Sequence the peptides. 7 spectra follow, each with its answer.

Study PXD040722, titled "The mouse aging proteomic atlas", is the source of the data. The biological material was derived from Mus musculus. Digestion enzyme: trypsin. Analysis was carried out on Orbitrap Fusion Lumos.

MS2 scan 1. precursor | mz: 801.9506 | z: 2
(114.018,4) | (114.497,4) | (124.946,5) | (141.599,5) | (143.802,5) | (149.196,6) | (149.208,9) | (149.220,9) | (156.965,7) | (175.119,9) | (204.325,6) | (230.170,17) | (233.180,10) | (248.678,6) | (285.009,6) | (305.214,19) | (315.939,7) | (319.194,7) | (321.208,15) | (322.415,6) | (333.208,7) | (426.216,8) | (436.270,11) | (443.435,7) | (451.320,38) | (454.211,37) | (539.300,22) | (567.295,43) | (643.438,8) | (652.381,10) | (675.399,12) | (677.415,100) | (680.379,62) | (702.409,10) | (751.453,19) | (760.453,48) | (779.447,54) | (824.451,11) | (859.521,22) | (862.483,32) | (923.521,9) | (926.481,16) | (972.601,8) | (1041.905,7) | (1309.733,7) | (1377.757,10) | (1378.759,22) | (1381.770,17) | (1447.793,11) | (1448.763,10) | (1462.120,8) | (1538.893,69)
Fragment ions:
451.320 y1
677.415 y3
824.451 y4
923.521 y5
454.211 b1
567.295 b2
680.379 b3
779.447 b4
926.481 b5
760.453 y4-CH4SO
859.521 y5-CH4SO
972.601 y6-CH4SO
862.483 b5-CH4SO
426.216 a1
539.300 a2
652.381 a3
751.453 a4
305.214 whole tag
Best candidate: [+304.2071]-C[+45.9877]IIVM[+15.9949]PEK[+304.2071]
Confidence: 90%
Taxon: Mus musculus | Observed mass: 1601.887 Da

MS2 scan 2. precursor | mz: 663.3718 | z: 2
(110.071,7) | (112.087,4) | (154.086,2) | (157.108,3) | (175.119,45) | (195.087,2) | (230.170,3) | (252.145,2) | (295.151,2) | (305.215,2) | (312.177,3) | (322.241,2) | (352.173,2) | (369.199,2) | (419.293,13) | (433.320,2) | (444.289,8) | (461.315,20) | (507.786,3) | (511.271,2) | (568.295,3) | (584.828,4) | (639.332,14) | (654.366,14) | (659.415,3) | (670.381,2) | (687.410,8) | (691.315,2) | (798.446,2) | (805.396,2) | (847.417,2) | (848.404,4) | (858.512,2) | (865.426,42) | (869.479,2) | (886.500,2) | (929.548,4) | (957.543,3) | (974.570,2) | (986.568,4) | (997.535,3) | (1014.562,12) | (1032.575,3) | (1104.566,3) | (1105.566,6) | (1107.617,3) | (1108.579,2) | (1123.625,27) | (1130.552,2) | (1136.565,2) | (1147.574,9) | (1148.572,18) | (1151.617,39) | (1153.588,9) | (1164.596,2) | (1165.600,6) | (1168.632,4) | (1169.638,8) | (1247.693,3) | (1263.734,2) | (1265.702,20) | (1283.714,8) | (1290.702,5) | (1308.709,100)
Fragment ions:
175.119 y1
312.177 y2
369.199 y3
511.271 y5
568.295 y6
639.332 y7
865.426 y9
461.315 b1
687.410 b3
886.500 b6
957.543 b7
1014.562 b8
507.786 b8++
1151.617 b9
157.108 y1-H2O
295.151 y2-NH3
352.173 y3-NH3
847.417 y9-H2O
848.404 y9-NH3
670.381 b3-NH3
798.446 b5-NH3
869.479 b6-NH3
997.535 b8-NH3
433.320 a1
659.415 a3
858.512 a6
929.548 a7
986.568 a8
1123.625 a9
654.366 precursor-H2O++
195.087 GH internal
110.071 immonium H
112.087 immonium R-NH3
305.215 whole tag
Best candidate: [TMTpro]-RPEAGAAGHR
Confidence: 99%
Precursor error: +0.4 ppm | Bonds covered: 8 of 9 | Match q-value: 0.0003 | Taxon: Mus musculus | Observed mass: 1324.729 Da

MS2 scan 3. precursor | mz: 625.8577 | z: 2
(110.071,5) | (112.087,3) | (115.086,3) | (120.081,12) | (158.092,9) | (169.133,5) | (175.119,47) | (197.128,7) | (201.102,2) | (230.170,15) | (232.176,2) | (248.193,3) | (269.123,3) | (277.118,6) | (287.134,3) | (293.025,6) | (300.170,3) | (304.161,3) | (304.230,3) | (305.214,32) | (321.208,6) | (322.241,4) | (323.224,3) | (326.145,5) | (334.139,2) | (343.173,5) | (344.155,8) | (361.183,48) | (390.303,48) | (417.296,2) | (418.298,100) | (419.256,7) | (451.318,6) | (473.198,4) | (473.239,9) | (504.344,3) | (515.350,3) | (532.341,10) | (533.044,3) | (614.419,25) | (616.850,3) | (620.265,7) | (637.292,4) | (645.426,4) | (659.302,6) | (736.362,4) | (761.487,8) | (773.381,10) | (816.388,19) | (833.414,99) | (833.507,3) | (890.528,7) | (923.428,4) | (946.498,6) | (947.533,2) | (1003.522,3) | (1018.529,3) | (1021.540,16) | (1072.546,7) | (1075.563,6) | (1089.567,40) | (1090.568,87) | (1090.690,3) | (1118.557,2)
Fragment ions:
175.119 y1
304.161 y2
361.183 y3
637.292 y5
736.362 y6
833.414 y7
418.298 b1
515.350 b2
614.419 b3
761.487 b4
890.528 b5
158.092 y1-NH3
287.134 y2-NH3
343.173 y3-H2O
344.155 y3-NH3
473.198 y4-NH3
620.265 y5-NH3
816.388 y7-NH3
390.303 a1
616.850 precursor-H2O++
169.133 PV-CO internal
197.128 PV internal
277.118 FE internal
334.139 FEG internal
473.239 PVFE internal
659.302 PVFEGE internal
112.087 immonium R-NH3
120.081 immonium F
305.214 whole tag
Best candidate: [TMTpro]-IPVFEGER
Confidence: 99%
Precursor error: +1.4 ppm | Bonds covered: 7 of 7 | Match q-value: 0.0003 | Taxon: Mus musculus | Observed mass: 1249.701 Da

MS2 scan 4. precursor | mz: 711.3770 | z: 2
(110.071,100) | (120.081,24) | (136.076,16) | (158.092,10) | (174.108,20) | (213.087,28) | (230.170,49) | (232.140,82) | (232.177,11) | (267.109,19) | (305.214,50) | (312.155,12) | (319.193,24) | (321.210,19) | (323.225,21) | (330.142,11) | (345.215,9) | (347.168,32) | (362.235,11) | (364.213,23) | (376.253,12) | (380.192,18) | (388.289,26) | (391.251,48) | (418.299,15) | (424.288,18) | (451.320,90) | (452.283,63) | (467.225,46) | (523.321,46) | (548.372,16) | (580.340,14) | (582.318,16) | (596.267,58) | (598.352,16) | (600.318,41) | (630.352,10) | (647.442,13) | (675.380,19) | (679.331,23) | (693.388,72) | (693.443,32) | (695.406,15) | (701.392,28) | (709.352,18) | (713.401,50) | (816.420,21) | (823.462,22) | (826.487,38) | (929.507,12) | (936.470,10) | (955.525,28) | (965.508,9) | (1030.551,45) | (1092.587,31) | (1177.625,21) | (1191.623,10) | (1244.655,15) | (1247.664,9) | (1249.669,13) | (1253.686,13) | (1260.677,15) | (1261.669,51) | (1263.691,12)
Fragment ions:
451.320 y1
600.318 y2
713.401 y3
826.487 y4
955.525 y5
1092.587 y6
467.225 b4
596.267 b5
709.352 b6
213.087 b2-H2O
312.155 b3-H2O
380.192 HEI internal
110.071 immonium H
305.214 whole tag
Best candidate: [+42.0106]-STVHEILC[+45.9877]K[+304.2071]
Confidence: 90%
Taxon: Mus musculus | Observed mass: 1420.739 Da

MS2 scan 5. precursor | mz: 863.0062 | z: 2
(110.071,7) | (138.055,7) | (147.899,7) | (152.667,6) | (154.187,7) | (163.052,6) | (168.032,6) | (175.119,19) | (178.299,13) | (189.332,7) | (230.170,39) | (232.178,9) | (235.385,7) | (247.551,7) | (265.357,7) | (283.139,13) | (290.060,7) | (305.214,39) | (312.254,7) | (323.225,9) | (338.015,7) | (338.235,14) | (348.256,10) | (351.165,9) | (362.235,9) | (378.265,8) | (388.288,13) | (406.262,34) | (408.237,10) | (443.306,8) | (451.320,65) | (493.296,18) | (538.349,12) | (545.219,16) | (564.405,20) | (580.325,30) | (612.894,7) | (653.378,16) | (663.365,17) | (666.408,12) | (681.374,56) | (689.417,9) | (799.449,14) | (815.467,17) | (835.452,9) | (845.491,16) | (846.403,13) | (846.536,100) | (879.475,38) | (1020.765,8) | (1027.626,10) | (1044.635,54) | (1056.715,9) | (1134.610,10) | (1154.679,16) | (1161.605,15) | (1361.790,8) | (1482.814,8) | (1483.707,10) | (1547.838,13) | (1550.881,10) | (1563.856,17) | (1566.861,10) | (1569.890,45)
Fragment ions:
451.320 y1
564.405 y2
846.536 y5
1044.635 y7
406.262 b1
493.296 b2
580.325 b3
681.374 b4
879.475 b6
1161.605 b9
663.365 b4-H2O
378.265 a1
653.378 a4
283.139 PGQ internal
305.214 whole tag
Best candidate: [TMTpro]-TSSTPTPGQLK[TMTpro]
Confidence: 99%
Precursor error: +0.8 ppm | Bonds covered: 7 of 10 | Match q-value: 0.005 | Taxon: Mus musculus | Observed mass: 1723.998 Da

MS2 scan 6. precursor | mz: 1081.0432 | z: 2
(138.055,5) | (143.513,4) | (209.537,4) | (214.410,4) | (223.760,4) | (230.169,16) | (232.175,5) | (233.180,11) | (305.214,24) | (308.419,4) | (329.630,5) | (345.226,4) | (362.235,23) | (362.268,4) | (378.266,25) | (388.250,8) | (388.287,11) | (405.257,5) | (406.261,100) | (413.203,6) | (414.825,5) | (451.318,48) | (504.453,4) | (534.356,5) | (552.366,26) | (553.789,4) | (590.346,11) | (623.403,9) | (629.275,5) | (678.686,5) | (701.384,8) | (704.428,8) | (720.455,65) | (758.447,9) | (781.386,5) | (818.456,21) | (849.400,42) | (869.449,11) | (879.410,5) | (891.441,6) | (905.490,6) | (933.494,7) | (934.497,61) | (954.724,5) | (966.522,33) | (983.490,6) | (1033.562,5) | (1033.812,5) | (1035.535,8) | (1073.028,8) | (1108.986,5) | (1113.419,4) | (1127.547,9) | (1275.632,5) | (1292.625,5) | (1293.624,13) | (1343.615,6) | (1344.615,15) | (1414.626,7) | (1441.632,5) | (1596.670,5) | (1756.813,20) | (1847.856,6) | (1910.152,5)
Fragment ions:
451.318 y1
552.366 y2
623.403 y3
720.455 y4
869.449 y5
983.490 y6
1127.547 y8
1343.615 y10
406.261 b1
590.346 b3
818.456 b5
905.490 b6
1292.625 b10
1441.632 b11
534.356 y2-H2O
378.266 a1
413.203 PSLD internal
629.275 PSLDSE internal
305.214 whole tag
Best candidate: [+304.2071]-TPSLDSEGSNC[+45.9877]PATK[+304.2071]
Confidence: 90%
Taxon: Mus musculus | Observed mass: 2160.072 Da

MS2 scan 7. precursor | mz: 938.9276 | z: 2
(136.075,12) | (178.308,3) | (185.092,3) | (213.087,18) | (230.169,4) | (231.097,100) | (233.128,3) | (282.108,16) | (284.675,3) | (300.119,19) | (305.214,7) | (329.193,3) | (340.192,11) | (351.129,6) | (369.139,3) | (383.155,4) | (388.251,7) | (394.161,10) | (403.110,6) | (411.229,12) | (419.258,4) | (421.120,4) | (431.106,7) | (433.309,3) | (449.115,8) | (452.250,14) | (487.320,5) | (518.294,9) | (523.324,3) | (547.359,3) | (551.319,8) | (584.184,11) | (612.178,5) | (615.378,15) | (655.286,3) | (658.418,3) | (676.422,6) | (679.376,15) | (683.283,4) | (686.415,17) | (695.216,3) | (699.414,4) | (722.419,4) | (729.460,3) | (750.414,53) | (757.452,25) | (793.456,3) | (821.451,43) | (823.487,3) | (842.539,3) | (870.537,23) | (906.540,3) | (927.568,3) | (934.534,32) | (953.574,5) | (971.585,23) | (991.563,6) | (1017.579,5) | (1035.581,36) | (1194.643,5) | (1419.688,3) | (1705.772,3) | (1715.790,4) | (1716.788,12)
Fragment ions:
231.097 y2
394.161 y3
452.250 b1
551.319 b2
679.376 b3
750.414 b4
821.451 b5
934.534 b6
1035.581 b7
213.087 y2-H2O
612.178 y5-H2O
487.320 b2-CH4SO
615.378 b3-CH4SO
686.415 b4-CH4SO
757.452 b5-CH4SO
870.537 b6-CH4SO
971.585 b7-CH4SO
1017.579 b7-H2O
1419.688 b11-CH4SO
523.324 a2
722.419 a4
793.456 a5
906.540 a6
282.108 PDS-H2O internal
300.119 PDS internal
449.115 PDSC[+45.9877] internal
136.075 immonium Y
305.214 whole tag
Best candidate: [+304.2071]-M[+15.9949]VQAALTPDSC[+45.9877]YPD
Confidence: 90%
Taxon: Mus musculus | Observed mass: 1875.841 Da